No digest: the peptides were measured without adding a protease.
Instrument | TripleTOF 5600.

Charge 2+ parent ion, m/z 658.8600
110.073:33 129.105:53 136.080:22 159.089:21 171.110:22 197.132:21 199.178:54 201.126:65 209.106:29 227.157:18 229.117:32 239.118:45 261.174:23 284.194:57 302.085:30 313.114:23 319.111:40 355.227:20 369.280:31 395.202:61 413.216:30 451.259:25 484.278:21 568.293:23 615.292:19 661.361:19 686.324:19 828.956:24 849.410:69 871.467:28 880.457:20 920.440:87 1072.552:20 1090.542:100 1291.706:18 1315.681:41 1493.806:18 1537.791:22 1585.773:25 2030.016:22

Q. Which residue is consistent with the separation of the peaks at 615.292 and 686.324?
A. The distance between the peaks is 71.032, which fits the residue mass of alanine (A), 71.037.

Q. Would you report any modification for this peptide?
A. No, there is none to report.

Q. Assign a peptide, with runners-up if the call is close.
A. ILGLAYAMAHTGV (0.99)

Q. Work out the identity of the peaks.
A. y11 = 1090.542, y9 = 920.440, y8 = 849.410, y4-H2O = 395.202, b3 = 284.194, a2 = 199.178, int(HT) = 239.118, imm(H) = 110.073, y4 = 413.216, int(AH) = 209.106, int(LG) = 171.110, y11-H2O = 1072.552, y7 = 686.324, y6 = 615.292